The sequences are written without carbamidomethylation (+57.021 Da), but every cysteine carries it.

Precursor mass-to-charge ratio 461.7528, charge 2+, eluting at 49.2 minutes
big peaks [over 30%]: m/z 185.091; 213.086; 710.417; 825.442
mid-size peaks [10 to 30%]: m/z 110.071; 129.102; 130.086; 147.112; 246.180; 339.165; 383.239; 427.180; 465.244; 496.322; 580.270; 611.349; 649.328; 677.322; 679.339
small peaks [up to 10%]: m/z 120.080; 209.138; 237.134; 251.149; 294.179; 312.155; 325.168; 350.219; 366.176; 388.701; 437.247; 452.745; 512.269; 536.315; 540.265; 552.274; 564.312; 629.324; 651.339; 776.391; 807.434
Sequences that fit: {"PDVDLHVK": "99%"}
PTMs: none | Molecular formula: C41H67N11O13 | Calculated monoisotopic mass: 921.4920 Da | Intensity explained: 86% | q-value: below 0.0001 | Protein: Neuroblast differentiation-associated protein AHNAK (AHNAK, Q09666) | Taxon: Homo sapiens | Neutral mass: 921.491 Da | Residues the ladder does not order: none
Annotated peaks: y1+ +K (147.112) | y2+ +V (246.180) | y3+ +H (383.239) | y4+ +L (496.322) | y5+ +D (611.349) | y6+ +V (710.417) | y7+ +D (825.442) | b2+ +PD (213.086) | b3+ +V (312.155) | b4+ +D (427.180) | b5+ +L (540.265) | b6+ +H (677.322) | b6++ (339.165) | b7+ +V (776.391) | b7++ (388.701) | y1-H2O+ (129.102) | y1-NH3+ (130.086) | y7-H2O+ (807.434) | a2+ (185.091) | a5+ (512.269) | a6+ (649.328) | p-H2O++ (452.745) | internal-HV-CO (209.138) | internal-HV (237.134) | internal-LH (251.149) | internal-LHV (350.219) | internal-DLH (366.176) | internal-VDLH (465.244) | immonium H (110.071)

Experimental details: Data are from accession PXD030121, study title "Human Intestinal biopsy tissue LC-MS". The specimen is from Homo sapiens. Biopsy ground in liquid nitrogen, TCA/acetone precipitation, urea solubilisation, reduction/alkylation, trypsin digestion; EASY-nLC 1200 nanoflow LC, Orbitrap Exploris 480, label-free. The sample: material: colon biopsy tissue; clinical group: severe ulcerative colitis; treatment: none (no infliximab history). Proteins were digested with trypsin. MS2 spectra: HCD, acquired on Orbitrap Exploris 480.